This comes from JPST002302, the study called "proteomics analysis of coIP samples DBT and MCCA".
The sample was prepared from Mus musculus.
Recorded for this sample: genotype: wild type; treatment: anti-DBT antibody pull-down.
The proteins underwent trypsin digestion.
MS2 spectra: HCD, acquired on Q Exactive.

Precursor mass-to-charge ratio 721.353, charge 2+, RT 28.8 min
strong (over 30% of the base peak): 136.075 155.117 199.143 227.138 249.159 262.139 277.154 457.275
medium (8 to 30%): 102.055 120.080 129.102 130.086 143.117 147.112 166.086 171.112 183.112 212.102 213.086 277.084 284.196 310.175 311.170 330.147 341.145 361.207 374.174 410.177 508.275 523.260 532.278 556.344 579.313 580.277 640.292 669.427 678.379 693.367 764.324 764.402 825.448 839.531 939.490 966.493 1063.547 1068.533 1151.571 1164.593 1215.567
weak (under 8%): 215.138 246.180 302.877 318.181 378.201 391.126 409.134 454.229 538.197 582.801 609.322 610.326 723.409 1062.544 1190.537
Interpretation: [Delta:H(2)C(2)]-TVM[Oxidation]ENFVAFVDK (0.80) or something else (0.20)
Observed mass: 1440.691 Da
Fragment matches: y1 (147.112); y2 (262.139); y3 (361.207); y4 (508.275); y5 (579.313); y6 (678.379); y7 (825.448); y8 (939.490); y9 (1068.533); y10 (1215.567); b2 (227.138); b3 (374.174); b6 (764.324); y1-H2O (129.102); y1-NH3 (130.086); y10-CH4SO (1151.571); b3-CH4SO (310.175); a2 (199.143); int FVA (318.181); int M[Oxidation]EN (391.126); int M[Oxidation]ENF (538.197); E immonium (102.055); F immonium (120.080)